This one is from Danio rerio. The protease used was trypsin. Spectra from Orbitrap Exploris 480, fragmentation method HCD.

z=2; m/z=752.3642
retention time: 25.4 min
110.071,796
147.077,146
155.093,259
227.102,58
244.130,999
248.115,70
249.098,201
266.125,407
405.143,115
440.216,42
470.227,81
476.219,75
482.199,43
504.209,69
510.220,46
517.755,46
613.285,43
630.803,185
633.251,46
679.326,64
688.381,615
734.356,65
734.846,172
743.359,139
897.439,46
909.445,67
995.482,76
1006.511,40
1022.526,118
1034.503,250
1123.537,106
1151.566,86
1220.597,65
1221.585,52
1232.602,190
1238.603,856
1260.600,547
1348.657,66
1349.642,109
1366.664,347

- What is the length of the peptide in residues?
  It has 13 residues.

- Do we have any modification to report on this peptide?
  No.

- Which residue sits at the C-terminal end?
  Glutamine, symbol Q.

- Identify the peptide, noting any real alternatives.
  {"HQSELRPGEPEPQ": "high, 99%"}

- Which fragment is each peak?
  Imm-H (110.071), y1 (147.077), y2-NH3 (227.102), y2 (244.130), b2-H2O (248.115), b2-NH3 (249.098), b2 (266.125), y4 (470.227), b4 (482.199), internal PGEPE (510.220), b9(2+) (517.755), b11(2+) (630.803), b12(2+) (679.326), b6-NH3 (734.356), precursor-H2O(2+) (743.359), y8 (909.445), a9 (1006.511), y9 (1022.526), b9 (1034.503), y10 (1151.566), y11-H2O (1220.597), y11-NH3 (1221.585), a11 (1232.602), y11 (1238.603), b11 (1260.600), y12-H2O (1348.657), y12-NH3 (1349.642), y12 (1366.664)